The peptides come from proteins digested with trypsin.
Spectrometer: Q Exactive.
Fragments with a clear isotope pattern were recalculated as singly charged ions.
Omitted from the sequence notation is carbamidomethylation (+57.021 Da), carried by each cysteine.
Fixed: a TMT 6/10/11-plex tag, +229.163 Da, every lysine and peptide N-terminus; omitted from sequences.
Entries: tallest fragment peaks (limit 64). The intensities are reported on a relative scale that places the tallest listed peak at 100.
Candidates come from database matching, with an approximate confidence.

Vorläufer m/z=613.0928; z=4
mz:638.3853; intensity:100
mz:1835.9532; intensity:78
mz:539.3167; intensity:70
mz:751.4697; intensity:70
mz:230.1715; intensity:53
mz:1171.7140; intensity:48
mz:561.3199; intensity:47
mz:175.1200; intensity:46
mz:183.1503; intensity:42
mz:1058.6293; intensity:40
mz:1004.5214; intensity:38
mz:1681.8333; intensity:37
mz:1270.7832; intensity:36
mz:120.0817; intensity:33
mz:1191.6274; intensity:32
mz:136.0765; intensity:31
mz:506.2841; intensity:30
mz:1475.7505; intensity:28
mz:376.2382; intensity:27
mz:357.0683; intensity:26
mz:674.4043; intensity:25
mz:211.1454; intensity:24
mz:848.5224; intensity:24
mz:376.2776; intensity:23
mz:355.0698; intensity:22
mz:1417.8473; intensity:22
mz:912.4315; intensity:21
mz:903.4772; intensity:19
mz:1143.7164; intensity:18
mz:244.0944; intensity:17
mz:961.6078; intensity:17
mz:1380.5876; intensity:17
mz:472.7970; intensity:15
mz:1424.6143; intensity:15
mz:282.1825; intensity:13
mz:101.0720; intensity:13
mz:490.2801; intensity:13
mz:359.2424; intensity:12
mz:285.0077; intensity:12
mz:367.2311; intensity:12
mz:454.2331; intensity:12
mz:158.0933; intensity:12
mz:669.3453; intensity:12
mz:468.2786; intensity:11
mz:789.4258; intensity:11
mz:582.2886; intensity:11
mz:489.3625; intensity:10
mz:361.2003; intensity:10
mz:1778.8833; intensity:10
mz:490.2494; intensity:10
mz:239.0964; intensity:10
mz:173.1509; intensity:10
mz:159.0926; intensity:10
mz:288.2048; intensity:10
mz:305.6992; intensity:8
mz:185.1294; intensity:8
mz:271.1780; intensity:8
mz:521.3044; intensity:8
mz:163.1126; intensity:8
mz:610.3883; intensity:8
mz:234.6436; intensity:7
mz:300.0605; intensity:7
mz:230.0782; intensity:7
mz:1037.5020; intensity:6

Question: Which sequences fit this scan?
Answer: HTAVIPIAGDQITNDIAMALR - 99%

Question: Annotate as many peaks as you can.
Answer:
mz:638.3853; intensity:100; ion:b4
mz:1835.9532; intensity:78; ion:unknown
mz:539.3167; intensity:70; ion:b3
mz:751.4697; intensity:70; ion:b5
mz:230.1715; intensity:53; ion:cleaved tag
mz:1171.7140; intensity:48; ion:unknown
mz:561.3199; intensity:47; ion:y5
mz:175.1200; intensity:46; ion:y1
mz:183.1503; intensity:42; ion:internal-IP-CO
mz:1058.6293; intensity:40; ion:unknown
mz:1004.5214; intensity:38; ion:y9
mz:1681.8333; intensity:37; ion:unknown
mz:1270.7832; intensity:36; ion:unknown
mz:120.0817; intensity:33; ion:unknown
mz:1191.6274; intensity:32; ion:unknown
mz:136.0765; intensity:31; ion:unknown
mz:506.2841; intensity:30; ion:unknown
mz:1475.7505; intensity:28; ion:unknown
mz:376.2382; intensity:27; ion:b5^2
mz:357.0683; intensity:26; ion:unknown
mz:674.4043; intensity:25; ion:y6
mz:211.1454; intensity:24; ion:internal-IP
mz:848.5224; intensity:24; ion:b6
mz:376.2776; intensity:23; ion:unknown
mz:355.0698; intensity:22; ion:unknown
mz:1417.8473; intensity:22; ion:unknown
mz:912.4315; intensity:21; ion:unknown
mz:903.4772; intensity:19; ion:y8
mz:1143.7164; intensity:18; ion:unknown
mz:244.0944; intensity:17; ion:internal-DQ
mz:961.6078; intensity:17; ion:b7
mz:1380.5876; intensity:17; ion:unknown
mz:472.7970; intensity:15; ion:unknown
mz:1424.6143; intensity:15; ion:unknown
mz:282.1825; intensity:13; ion:internal-PIA
mz:101.0720; intensity:13; ion:imm(Q)
mz:490.2801; intensity:13; ion:y4
mz:359.2424; intensity:12; ion:y3
mz:285.0077; intensity:12; ion:unknown
mz:367.2311; intensity:12; ion:b1
mz:454.2331; intensity:12; ion:internal-PIAGD
mz:158.0933; intensity:12; ion:y1-NH3
mz:669.3453; intensity:12; ion:unknown
mz:468.2786; intensity:11; ion:b2
mz:789.4258; intensity:11; ion:y7
mz:582.2886; intensity:11; ion:internal-PIAGDQ
mz:489.3625; intensity:10; ion:unknown
mz:361.2003; intensity:10; ion:unknown
mz:1778.8833; intensity:10; ion:unknown
mz:490.2494; intensity:10; ion:unknown
mz:239.0964; intensity:10; ion:unknown
mz:173.1509; intensity:10; ion:unknown
mz:159.0926; intensity:10; ion:unknown
mz:288.2048; intensity:10; ion:y2
mz:305.6992; intensity:8; ion:unknown
mz:185.1294; intensity:8; ion:internal-IA
mz:271.1780; intensity:8; ion:y2-NH3
mz:521.3044; intensity:8; ion:b3-H2O
mz:163.1126; intensity:8; ion:unknown
mz:610.3883; intensity:8; ion:a4
mz:234.6436; intensity:7; ion:b2^2
mz:300.0605; intensity:7; ion:unknown
mz:230.0782; intensity:7; ion:internal-ND
mz:1037.5020; intensity:6; ion:unknown

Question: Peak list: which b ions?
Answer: b1, b2, b3, b4, b5, b6 and b7.